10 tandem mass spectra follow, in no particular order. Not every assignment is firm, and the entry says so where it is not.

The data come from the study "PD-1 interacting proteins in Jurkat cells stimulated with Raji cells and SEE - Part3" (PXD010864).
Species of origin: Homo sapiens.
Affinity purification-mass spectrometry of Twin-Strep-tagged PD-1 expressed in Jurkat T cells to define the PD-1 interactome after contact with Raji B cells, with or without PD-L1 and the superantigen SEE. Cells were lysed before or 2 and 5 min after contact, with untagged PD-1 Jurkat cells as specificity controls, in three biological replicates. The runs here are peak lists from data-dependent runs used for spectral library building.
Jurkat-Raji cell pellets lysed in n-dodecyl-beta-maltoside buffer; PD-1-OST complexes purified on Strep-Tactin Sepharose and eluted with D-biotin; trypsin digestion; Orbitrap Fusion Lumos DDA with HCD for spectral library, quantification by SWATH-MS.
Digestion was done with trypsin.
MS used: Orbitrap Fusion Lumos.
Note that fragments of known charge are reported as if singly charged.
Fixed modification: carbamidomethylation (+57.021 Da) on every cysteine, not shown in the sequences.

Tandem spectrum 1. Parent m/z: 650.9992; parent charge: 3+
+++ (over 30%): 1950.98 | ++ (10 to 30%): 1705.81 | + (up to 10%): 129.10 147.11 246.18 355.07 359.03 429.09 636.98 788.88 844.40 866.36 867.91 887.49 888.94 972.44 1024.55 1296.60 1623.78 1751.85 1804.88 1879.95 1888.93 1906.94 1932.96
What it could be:
* AKQTLENERGELANEVK + a sodium ion in place of a proton (+21.982 Da) (site open) (confidence 0.40)
* something unlisted (confidence 0.60)
What each peak is: 129.10 -> y1-H2O; 147.11 -> y1; 246.18 -> y2; 788.88 -> b14++; 844.40 -> b15-H2O++; 867.91 -> y15-NH3++; 1623.78 -> y14; 1705.81 -> b15; 1751.85 -> y15; 1804.88 -> b16; 1879.95 -> y16; 1950.98 -> prec

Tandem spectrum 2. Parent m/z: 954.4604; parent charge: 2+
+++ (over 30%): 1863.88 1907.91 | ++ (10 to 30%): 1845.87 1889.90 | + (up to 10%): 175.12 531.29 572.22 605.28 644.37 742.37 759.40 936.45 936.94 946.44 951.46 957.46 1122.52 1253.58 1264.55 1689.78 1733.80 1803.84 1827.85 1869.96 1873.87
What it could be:
* ANLQIDQINTDLNLER plus a calcium ion in place of two protons (+37.947 Da), site not determined (confidence 0.40)
* something unlisted (confidence 0.60)
What each peak is: 175.12 -> y1; 531.29 -> y4; 644.37 -> y5; 742.37 -> y6-NH3; 759.40 -> y6; 957.46 -> y8-NH3; 1264.55 -> b11; 1733.80 -> b15; 1907.91 -> prec

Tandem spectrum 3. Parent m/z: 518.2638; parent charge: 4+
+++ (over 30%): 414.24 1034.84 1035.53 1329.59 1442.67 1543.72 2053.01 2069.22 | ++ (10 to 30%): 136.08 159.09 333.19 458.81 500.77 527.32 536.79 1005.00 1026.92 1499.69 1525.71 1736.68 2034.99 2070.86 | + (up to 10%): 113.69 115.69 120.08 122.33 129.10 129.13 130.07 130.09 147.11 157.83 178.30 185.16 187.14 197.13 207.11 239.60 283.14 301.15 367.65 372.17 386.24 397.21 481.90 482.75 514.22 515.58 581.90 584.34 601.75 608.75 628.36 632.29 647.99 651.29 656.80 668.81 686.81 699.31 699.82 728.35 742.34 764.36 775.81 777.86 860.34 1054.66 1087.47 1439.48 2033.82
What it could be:
* KGDILTLLNSTNKDWWK with a calcium ion in place of two protons (+37.947 Da); the site is not settled (confidence 0.90)
Protein: Spectrin alpha chain, non-erythrocytic 1 (SPTAN1, Q13813) | Position in protein: 990-1006
What each peak is: 129.10 -> y1-H2O; 130.09 -> y1-NH3; 147.11 -> y1; 159.09 -> Imm-W; 283.14 -> b3-H2O; 301.15 -> b3; 333.19 -> y2; 386.24 -> a4; 397.21 -> b4-NH3; 414.24 -> b4; 527.32 -> b5; 608.75 -> y9++; 628.36 -> b6; 647.99 -> y16+++; 1329.59 -> y10; 1442.67 -> y11; 1525.71 -> y12-H2O; 1543.72 -> y12

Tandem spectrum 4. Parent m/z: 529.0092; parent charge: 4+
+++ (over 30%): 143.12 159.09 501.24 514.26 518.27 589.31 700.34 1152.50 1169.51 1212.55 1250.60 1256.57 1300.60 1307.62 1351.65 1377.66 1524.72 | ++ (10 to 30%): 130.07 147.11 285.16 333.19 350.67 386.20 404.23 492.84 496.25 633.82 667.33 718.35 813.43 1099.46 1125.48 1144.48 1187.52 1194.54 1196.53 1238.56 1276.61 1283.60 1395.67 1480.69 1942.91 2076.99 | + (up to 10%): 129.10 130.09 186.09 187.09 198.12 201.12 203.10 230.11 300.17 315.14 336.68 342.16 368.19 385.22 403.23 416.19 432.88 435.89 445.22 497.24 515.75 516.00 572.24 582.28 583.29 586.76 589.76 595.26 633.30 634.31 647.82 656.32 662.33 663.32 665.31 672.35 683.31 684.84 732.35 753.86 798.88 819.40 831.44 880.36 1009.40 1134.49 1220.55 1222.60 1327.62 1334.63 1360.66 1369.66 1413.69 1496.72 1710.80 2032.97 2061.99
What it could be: none found

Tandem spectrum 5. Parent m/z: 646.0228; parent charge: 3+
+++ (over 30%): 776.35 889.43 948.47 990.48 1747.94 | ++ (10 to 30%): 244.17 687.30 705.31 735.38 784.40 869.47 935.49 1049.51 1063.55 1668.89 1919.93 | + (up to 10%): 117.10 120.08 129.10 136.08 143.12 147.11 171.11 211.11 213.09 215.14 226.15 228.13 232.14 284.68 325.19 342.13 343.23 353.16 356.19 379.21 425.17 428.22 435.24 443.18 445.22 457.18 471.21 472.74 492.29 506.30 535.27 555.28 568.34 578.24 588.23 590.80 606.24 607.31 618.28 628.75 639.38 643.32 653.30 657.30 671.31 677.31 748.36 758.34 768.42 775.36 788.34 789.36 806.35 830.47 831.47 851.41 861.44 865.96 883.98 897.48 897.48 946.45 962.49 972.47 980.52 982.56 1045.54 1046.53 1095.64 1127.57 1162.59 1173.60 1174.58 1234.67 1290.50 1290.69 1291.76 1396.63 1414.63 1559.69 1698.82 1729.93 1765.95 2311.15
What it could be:
* VAPE(-h2o)EHPVLLTEAPLNPK (confidence 0.45)
* VAPEE(-h2o)HPVLLTEAPLNPK (confidence 0.45)
* something unlisted (confidence 0.10)
What each peak is (best match): 129.10 -> y1-H2O; 143.12 -> a2; 147.11 -> y1; 171.11 -> b2; 226.15 -> y2-H2O; 244.17 -> y2; 284.68 -> y5++; 325.19 -> int. PLN; 435.24 -> y8++; 568.34 -> y5; 639.38 -> y6; 671.31 -> int. PE(-h2o)EHPV; 768.42 -> y7; 869.47 -> y8; 982.56 -> y9; 1095.64 -> y10; 1291.76 -> y12; 1668.89 -> y15; 1747.94 -> y16-H2O; 1765.95 -> y16

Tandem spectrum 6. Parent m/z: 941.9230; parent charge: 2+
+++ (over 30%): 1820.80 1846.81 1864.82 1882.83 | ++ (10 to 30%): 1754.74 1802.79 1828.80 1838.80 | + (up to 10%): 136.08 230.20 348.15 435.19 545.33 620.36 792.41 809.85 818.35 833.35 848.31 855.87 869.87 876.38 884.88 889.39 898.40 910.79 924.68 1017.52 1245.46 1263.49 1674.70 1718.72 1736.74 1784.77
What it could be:
* EAFSLFDKDGDGTITTK + a calcium ion in place of two protons (+37.947 Da) (site open) (confidence 0.40)
* something unlisted (confidence 0.60)
What each peak is: 348.15 -> b3; 435.19 -> b4; 545.33 -> y5-H2O; 620.36 -> y6; 792.41 -> y8; 818.35 -> b15++; 848.31 -> b7; 1017.52 -> y10-H2O; 1245.46 -> b11-H2O; 1263.49 -> b11; 1718.72 -> b16-H2O; 1736.74 -> b16; 1882.83 -> prec

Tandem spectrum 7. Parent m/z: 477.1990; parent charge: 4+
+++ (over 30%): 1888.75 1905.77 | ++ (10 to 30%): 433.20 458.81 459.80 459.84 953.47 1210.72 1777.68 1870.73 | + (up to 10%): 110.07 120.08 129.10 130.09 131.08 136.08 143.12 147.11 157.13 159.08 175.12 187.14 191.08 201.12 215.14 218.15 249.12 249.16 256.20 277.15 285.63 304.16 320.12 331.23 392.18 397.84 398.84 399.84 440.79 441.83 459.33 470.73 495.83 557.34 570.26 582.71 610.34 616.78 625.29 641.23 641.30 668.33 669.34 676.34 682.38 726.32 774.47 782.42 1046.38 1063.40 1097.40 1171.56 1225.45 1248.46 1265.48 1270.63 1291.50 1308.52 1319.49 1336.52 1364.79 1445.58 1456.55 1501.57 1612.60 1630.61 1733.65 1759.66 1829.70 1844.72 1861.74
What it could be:
* KFEEFQTDMAAHEER with a calcium ion in place of two protons (+37.947 Da) (unlocalised) (confidence 0.90)
Protein: Spectrin alpha chain, non-erythrocytic 1 (SPTAN1, Q13813) | Position in protein: 190-204
What each peak is: 110.07 -> Imm-H; 120.08 -> Imm-F; 175.12 -> y1; 285.63 -> y4++; 304.16 -> y2; 433.20 -> y3; 570.26 -> y4; 641.30 -> y5; 1046.38 -> b8-NH3; 1063.40 -> b8; 1097.40 -> y9; 1225.45 -> y10; 1248.46 -> b10-NH3; 1265.48 -> b10; 1308.52 -> a11; 1319.49 -> b11-NH3; 1336.52 -> b11; 1456.55 -> b12-NH3; 1501.57 -> y12; 1612.60 -> y13-H2O; 1630.61 -> y13; 1759.66 -> y14-H2O; 1777.68 -> y14; 1905.77 -> prec

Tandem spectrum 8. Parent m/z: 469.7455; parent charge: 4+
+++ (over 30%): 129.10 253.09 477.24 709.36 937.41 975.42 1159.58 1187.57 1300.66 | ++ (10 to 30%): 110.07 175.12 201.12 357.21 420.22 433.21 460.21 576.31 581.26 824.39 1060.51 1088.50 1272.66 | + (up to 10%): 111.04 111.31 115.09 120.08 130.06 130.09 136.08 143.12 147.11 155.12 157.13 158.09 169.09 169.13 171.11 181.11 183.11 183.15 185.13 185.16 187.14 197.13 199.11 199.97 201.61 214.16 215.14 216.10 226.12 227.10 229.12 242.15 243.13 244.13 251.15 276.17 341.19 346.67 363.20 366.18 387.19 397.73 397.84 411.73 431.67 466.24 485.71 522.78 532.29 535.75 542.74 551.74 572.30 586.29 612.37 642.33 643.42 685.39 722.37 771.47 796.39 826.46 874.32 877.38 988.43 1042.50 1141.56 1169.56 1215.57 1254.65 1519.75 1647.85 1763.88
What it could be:
* LDKSQIHDIVLVGGSTR with a calcium ion in place of two protons (+37.947 Da); the site is not settled (confidence 0.90)
Protein: Heat shock cognate 71 kDa protein (HSPA8, P11142) | Position in protein: 326-342
What each peak is: 110.07 -> Imm-H; 158.09 -> y1-NH3; 175.12 -> y1; 201.12 -> a2; 201.61 -> y4-H2O++; 214.16 -> int. QI-CO; 216.10 -> int. SQ; 229.12 -> b2; 242.15 -> int. QI; 244.13 -> int. DK; 251.15 -> int. IH; 276.17 -> y2; 357.21 -> b3; 363.20 -> y3; 411.73 -> b7++; 420.22 -> y4; 466.24 -> int. SQIH; 477.24 -> y5; 535.75 -> b9-H2O++; 576.31 -> y6; 685.39 -> b6; 975.42 -> b8; 1060.51 -> a9; 1088.50 -> b9; 1159.58 -> a10; 1169.56 -> b10-H2O; 1187.57 -> b10; 1272.66 -> a11; 1300.66 -> b11; 1519.75 -> y14; 1647.85 -> y15

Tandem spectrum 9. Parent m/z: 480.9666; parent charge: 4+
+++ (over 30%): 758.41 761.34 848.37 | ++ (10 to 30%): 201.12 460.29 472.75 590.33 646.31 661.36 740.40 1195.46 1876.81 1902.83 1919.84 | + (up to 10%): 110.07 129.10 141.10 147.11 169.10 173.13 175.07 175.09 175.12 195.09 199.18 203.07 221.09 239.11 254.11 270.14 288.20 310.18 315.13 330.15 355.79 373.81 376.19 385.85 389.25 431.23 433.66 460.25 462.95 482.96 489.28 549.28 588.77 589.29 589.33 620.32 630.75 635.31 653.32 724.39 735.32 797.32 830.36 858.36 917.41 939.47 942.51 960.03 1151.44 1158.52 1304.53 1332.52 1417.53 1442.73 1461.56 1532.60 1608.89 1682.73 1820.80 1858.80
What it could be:
* THMTHHPISDHEATLR + a calcium ion in place of two protons (+37.947 Da) (site open) (confidence 0.40)
* something unlisted (confidence 0.60)
What each peak is: 110.07 -> Imm-H; 175.12 -> y1; 239.11 -> b2; 288.20 -> y2; 389.25 -> y3; 460.29 -> y4; 588.77 -> y10++; 589.33 -> y5; 1158.52 -> y10-H2O; 1195.46 -> b10; 1304.53 -> a11; 1332.52 -> b11; 1461.56 -> b12; 1532.60 -> b13; 1682.73 -> y14

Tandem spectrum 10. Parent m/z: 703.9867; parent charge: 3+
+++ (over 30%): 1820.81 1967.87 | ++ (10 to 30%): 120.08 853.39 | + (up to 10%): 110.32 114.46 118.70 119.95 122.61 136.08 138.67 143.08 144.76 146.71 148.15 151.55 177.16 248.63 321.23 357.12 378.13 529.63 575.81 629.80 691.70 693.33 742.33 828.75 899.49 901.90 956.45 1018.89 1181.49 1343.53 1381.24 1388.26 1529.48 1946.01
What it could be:
* AAFDDAIAELDTLSEESYK and a sodium ion in place of a proton (+21.982 Da), position not fixed by the fragments (confidence 0.30)
* something unlisted (confidence 0.70)
What each peak is: 120.08 -> Imm-F; 136.08 -> Imm-Y; 143.08 -> b2; 742.33 -> y6; 853.39 -> y15++; 901.90 -> y16-H2O++; 956.45 -> y8; 1820.81 -> y16; 1967.87 -> y17